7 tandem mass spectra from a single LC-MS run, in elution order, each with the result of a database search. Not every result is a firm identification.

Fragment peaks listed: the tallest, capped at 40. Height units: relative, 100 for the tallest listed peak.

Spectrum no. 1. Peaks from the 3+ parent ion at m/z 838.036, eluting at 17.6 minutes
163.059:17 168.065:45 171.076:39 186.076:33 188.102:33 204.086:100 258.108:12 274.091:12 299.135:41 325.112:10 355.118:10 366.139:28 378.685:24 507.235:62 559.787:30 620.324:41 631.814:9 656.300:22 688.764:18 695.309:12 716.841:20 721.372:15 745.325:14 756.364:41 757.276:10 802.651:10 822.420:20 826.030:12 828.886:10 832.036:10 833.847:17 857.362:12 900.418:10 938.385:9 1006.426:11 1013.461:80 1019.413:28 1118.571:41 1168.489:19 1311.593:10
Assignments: 620.324 y6+; 721.372 y7+ +T; 822.420 y8+ +T; 1118.571 y11+ +PAQ; 559.787 y11++; 355.118 b3+ +GC[+57.0215]H; 688.764 b14-H2O++; 938.385 b19-NH3++; 832.036 prec-H2O+++
Sequence: GC[+57.0215]HM[+15.9949]TSTPGSTSSSPAQTTPSTTSK, 0.55

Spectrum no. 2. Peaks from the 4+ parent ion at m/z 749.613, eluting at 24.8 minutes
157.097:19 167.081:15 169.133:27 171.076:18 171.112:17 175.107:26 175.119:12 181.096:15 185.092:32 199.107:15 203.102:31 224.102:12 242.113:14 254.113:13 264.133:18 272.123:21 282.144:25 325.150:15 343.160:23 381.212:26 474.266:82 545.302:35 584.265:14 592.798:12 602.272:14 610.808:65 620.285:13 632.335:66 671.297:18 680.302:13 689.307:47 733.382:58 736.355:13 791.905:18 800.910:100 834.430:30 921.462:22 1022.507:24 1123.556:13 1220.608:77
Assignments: 175.119 y1+ +R; 474.266 y4+ +PTT; 545.302 y5+ +A; 632.335 y6+ +S; 733.382 y7+ +T; 834.430 y8+ +T; 921.462 y9+ +S; 1022.507 y10+ +T; 1123.556 y11+ +T; 1220.608 y12+ +P; 610.808 y12++; 800.910 y16++; 203.102 b2+ +TT; 620.285 b7+; 791.905 y16-H2O++; 185.092 b2-H2O+; 272.123 b3-H2O+; 343.160 b4-H2O+; 602.272 b7-H2O+; 689.307 b8-H2O+; 175.107 a2+; 171.112 int TP-CO; 181.096 int TP-H2O; 199.107 int TP; 224.102 int SGP-H2O; 242.113 int SGP; 264.133 int PSP-H2O; 282.144 int PSP; 381.212 int PSPV
Sequence: TTSASTASTTSGPGSTPSPVPTTSTTSAPTTR, 0.90
Molecular formula: C121H203N35O53
Theoretical neutral mass: 2994.4265 Da
Order not fixed by the main ion series: S3-A7, S8-T16, P17-V20, P29-T31

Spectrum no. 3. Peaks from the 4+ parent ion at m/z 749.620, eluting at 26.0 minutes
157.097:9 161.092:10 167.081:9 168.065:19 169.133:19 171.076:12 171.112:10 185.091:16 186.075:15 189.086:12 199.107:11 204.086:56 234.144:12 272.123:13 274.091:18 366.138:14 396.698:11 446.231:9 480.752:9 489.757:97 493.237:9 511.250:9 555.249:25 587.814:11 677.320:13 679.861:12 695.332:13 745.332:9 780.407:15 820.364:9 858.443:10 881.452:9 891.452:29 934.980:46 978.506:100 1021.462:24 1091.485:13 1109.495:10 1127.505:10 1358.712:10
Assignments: 234.144 y2+ +SK; 780.407 y8+; 881.452 y9+ +T; 978.506 y10+ +P; 489.757 y10++; 587.814 y12++ +PV; 1358.712 y14+ +PS; 679.861 y14++; 934.980 y20++; 189.086 b2+ +TS; 1127.505 b12+; 480.752 y10-H2O++; 171.076 b2-H2O+; 272.123 b3-H2O+; 820.364 b9-H2O+; 1109.495 b12-H2O+; 161.092 a2+; 157.097 int PS-CO; 167.081 int PS-H2O; 171.112 int TP-CO; 185.091 int PS; 199.107 int TP; 511.250 int PGPGTT
Sequence: TSTTSASTTSTTPGPGTTPSPVPTTSTASVSK, 0.90
Molecular formula: C123H207N33O53
Theoretical neutral mass: 2994.4517 Da
Order not fixed by the main ion series: T1-S2, T3-T12, P13-T18, P19-S20, P21-V22, T25-V30, S31-K32

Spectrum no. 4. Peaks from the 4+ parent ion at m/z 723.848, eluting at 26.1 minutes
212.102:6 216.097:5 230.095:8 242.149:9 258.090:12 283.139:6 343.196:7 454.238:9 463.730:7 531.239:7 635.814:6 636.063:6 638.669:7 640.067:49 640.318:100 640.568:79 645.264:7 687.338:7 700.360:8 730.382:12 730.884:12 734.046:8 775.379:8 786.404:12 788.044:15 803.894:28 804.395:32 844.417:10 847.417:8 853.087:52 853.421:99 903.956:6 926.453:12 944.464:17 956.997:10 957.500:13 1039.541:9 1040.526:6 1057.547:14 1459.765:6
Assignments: 775.379 y13++; 803.894 y14++ +G; 903.956 y16++ +SL; 788.044 y22+++; 531.239 b5+; 804.395 y14++ isotope
Sequence: SDQSLPNASADSLGGSQEMVQRPQPHR, 0.60
Likely co-fragmented peptide: GALTGGTEVSALPC[+57.0215]TTNAPGNGKPVGSPHVVTSHQSK [z=5] - 242.149 b3+; 343.196 b4+; 687.338 y6+; 786.404 y7+; 944.464 b11+; 1057.547 b12+; 1459.765 y14+

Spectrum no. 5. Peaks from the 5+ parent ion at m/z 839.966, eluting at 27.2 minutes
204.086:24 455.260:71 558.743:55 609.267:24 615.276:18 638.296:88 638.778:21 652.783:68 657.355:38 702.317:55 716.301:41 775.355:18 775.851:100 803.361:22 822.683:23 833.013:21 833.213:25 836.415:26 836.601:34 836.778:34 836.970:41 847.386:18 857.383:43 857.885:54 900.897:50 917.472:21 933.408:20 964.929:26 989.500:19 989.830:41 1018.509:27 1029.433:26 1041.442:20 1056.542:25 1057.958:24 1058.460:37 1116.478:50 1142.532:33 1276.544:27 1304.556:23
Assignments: 638.296 y6+; 775.355 y7+ +H; 1116.478 y10+ +PDE; 558.743 y10++; 609.267 y11++ +T; 1304.556 y12+ +S; 652.783 y12++; 702.317 y13++ +V; 775.851 y14++ +F; 857.383 y15++ +Y; 900.897 y16++ +S; 964.929 y17++ +Q; 1057.958 y19++ +GE; 847.386 b15++; 933.408 b17++ +GD; 1041.442 b19++ +SE; 1276.544 b11-NH3+; 638.778 b11-NH3++; 857.885 y15++ isotope; 1058.460 y19++ isotope
Sequence: QPQENTTHVEEVTEAGDSEGEQSYFVSTPDEHPGGHDR, 0.90
Molecular formula: C174H255N51O71
Theoretical neutral mass: 4194.7911 Da
Order not fixed by the main ion series: Q1-A15, G16-D17, S18-E19, G20-E21, P29-E31, P33-R38

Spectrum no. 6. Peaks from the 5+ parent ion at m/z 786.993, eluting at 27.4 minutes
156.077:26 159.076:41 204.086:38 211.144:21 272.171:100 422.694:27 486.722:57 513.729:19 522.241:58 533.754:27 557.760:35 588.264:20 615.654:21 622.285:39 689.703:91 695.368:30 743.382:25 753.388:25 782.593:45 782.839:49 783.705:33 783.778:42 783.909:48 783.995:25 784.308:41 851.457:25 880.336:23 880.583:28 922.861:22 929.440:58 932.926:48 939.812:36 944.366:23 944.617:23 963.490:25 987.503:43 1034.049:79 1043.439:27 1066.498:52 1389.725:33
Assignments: 272.171 y2+ +PR; 743.382 y7+; 929.440 y9+ +GE; 1066.498 y10+ +H; 533.754 y10++; 1389.725 y13+ +PLL; 695.368 y13++; 1034.049 y20++; 689.703 y20+++; 939.812 y28+++; 963.490 y29+++ +A; 588.264 b5+; 422.694 b7++ +QQ; 486.722 b8++ +Q; 522.241 b9++ +A; 557.760 b10++ +A; 932.926 b18++; 622.285 b18+++; 513.729 b9-NH3++; 159.076 int AS; 211.144 int PL
Sequence: GQHHQQQQAAGGSESHPVPPTAPLTPLLHGEGASQQPR, 0.90
Molecular formula: C167H260N56O55
Theoretical neutral mass: 3929.9270 Da
Order not fixed by the main ion series: G1-Q5, G11-V18, P19-T25, P26-L28, G30-E31, G32-Q36, P37-R38

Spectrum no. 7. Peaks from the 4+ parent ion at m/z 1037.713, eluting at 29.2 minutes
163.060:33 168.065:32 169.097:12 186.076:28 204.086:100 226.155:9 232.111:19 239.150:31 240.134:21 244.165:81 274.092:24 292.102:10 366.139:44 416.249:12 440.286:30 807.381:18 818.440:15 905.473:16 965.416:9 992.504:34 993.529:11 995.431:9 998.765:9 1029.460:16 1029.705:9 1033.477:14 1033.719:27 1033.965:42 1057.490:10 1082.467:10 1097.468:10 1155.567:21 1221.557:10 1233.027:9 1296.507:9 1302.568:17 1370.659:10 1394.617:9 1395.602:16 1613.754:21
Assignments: 244.165 y2+ +PK; 440.286 y4+ +PV; 818.440 y8+; 905.473 y9+ +S; 992.504 y10+ +S; 1155.567 y11+ +Y; 1370.659 y13+ +NT; 1233.027 y22++; 240.134 b2+ +[-17.0265]-QK; 169.097 b3++ +P; 226.155 y2-H2O+
Sequence: [-17.0265]-QKPATETSM[+15.9949]NTASHSLC[+57.0215]EQTM[+15.9949]VNSENTYSSGSSFPVPK, 0.90
Molecular formula: C171H267N47O67S3
Theoretical neutral mass: 4146.8093 Da
Order not fixed by the main ion series: Q1-K2, A4-L16, C17-E25, N26-T27, G31-F34, P35-V36, P37-K38

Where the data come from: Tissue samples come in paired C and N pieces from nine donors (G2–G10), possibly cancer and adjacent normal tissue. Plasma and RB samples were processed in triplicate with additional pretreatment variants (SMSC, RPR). Protease for the digest: trypsin. Fragmentation: HCD.